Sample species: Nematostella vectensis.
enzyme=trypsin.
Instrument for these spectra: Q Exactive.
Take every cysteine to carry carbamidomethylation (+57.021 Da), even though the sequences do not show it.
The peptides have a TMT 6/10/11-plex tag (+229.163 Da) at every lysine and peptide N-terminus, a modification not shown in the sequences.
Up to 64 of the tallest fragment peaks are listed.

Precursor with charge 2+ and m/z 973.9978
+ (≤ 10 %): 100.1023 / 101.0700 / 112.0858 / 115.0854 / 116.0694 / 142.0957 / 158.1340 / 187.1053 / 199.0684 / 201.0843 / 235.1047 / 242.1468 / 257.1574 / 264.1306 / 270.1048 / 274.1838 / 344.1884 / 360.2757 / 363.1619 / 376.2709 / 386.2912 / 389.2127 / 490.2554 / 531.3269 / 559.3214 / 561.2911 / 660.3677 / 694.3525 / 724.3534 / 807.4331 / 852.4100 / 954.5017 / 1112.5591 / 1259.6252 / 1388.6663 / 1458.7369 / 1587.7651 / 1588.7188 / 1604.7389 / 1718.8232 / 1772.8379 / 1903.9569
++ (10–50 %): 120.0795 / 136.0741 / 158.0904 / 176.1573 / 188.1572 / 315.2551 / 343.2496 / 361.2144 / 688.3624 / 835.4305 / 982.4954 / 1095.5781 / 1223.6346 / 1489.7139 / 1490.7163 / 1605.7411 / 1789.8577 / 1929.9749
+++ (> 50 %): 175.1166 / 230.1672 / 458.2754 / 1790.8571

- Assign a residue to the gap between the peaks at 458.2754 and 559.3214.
  The distance between the peaks is 101.0460, which fits the residue mass of threonine (T), 101.0477.

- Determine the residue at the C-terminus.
  Arginine, symbol R.

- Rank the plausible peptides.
  1. IDTEFFLQYAESVR (99%)

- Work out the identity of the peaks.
  230.1672 cleaved tag
458.2754 b2
175.1166 y1
315.2551 a1
120.0795 immonium F
982.4954 b6
835.4305 b5
361.2144 y3
343.2496 b1
688.3624 b4
1095.5781 b7
136.0741 immonium Y
1489.7139 y12
1223.6346 b8
158.0904 y1-NH3
1259.6252 y10
559.3214 b3
660.3677 a4
101.0700 immonium Q
724.3534 y6
1112.5591 y9
242.1468 internal LQ
1604.7389 y13
344.1884 y3-NH3
187.1053 internal SV
257.1574 y2-NH3
807.4331 a5
852.4100 y7
561.2911 y5
954.5017 a6
274.1838 y2
112.0858 immonium R-NH3
235.1047 internal YA
531.3269 a3
201.0843 internal AE
490.2554 y4
1388.6663 y11
363.1619 internal QYA
389.2127 internal FLQ

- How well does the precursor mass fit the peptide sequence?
  Error -9.1 ppm vs. calculated m/z 974.0067.